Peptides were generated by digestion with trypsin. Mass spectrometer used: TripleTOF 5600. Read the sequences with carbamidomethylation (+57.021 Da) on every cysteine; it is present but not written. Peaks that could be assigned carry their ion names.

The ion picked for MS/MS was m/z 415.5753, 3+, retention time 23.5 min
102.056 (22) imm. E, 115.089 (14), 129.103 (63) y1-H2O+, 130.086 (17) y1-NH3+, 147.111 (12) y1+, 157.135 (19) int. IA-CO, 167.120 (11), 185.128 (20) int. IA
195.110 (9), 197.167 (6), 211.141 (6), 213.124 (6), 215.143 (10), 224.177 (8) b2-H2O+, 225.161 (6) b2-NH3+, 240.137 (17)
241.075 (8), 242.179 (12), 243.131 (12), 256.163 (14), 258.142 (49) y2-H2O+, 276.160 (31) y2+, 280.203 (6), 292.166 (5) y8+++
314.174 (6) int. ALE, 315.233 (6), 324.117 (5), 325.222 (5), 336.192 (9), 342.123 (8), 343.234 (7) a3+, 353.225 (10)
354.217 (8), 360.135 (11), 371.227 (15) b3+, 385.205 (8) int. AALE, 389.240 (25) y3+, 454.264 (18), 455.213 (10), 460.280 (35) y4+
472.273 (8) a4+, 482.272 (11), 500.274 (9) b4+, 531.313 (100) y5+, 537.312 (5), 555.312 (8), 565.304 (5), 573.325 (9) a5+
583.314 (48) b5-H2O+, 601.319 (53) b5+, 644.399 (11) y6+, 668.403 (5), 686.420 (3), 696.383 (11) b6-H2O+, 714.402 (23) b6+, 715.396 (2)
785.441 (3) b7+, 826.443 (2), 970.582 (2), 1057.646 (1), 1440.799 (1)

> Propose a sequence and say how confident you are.
KLEETIAALEK
Chance of being right: 99%